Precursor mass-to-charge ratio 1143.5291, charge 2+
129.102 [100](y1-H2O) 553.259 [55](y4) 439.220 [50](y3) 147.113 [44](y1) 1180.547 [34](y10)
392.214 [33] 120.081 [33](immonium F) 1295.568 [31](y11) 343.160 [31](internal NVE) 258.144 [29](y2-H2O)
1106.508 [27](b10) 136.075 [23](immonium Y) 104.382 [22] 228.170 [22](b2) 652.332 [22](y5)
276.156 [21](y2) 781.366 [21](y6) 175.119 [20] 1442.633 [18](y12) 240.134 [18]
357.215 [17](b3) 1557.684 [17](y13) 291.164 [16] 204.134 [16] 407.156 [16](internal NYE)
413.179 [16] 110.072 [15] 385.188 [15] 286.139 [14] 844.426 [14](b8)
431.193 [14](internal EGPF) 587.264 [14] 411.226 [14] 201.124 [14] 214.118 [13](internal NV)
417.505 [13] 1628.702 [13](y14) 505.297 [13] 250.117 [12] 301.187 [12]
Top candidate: VKEGPFADFN[Deamidated]GNVEEVNYEK - 0.99
Modifications: deamidation on N10; Formula: C102H148N24O36; Mass error: -2.3 ppm; Share of listed intensity explained: 71%; Bonds covered: 13 of 19; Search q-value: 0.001; Protein match: Transcription termination/antitermination protein NusG (nusG, A0ABR4RGF2); Protein positions: 132-151; Stretches of unproven order: V1-K2, G4-F6, G11-E14

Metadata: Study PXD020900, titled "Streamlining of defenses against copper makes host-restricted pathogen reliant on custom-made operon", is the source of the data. The biological material was derived from Bordetella bronchiseptica. The study examines how Bordetella species cope with copper excess. Bacteria grown in Stainer-Scholte medium with or without 2 mM CuSO4 were analysed by shotgun proteomics of soluble and insoluble fractions to find copper-induced proteins. Sample details: material: cells; medium: Stainer-Scholte medium. Proteins were cut into peptides with trypsin. Instrument used: Q Exactive.